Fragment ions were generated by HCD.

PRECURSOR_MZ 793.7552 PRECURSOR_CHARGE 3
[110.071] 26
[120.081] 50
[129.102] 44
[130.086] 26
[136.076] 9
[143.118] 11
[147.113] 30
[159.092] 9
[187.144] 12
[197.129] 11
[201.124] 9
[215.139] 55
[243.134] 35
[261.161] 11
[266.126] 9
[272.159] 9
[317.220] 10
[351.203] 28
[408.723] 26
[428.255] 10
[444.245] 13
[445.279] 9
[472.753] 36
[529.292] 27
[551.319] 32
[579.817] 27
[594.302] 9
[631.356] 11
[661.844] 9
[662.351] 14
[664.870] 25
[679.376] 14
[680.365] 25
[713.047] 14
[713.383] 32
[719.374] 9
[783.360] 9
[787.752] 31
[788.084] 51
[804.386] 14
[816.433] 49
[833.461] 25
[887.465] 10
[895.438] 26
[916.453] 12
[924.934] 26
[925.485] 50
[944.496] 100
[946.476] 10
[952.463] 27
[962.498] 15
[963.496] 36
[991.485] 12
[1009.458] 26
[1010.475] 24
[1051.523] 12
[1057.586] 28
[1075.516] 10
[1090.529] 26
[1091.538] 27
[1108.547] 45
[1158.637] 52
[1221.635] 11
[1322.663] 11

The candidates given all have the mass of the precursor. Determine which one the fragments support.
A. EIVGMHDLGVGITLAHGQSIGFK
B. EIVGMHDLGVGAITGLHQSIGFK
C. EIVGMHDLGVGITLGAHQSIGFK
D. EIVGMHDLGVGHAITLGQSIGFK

C

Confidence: 0.99
Peak assignments: y(1) (147.113); y(3) (351.203); y(5) (551.319); y(6) (679.376); y(7) (816.433); y(7) 2+ (408.723); y(8) (887.465); y(8) 2+ (444.245); y(9) (944.496); y(9) 2+ (472.753); y(10) (1057.586); y(10) 2+ (529.292); y(11) (1158.637); y(11) 2+ (579.817); y(13) 2+ (664.870); y(18) 2+ (925.485); y(21) 3+ (713.047); b(2) (243.134); b(8) (895.438); b(9) (952.463); b(10) (1051.523); b(11) (1108.547); b(12) (1221.635); b(13) (1322.663); b(13) 2+ (661.844); y(1)-H2O (129.102); y(1)-NH3 (130.086); y(6)-NH3 (662.351); b(11)-H2O (1090.529); a(2) (215.139); precursor-H2O 3+ (787.752); precursor-NH3 3+ (788.084); int(SI) (201.124); int(HQ) (266.126); int(GIT) (272.159); H immonium (110.071); F immonium (120.081); y(21) 3+ isotope (713.383); b(11)-H2O isotope (1091.538)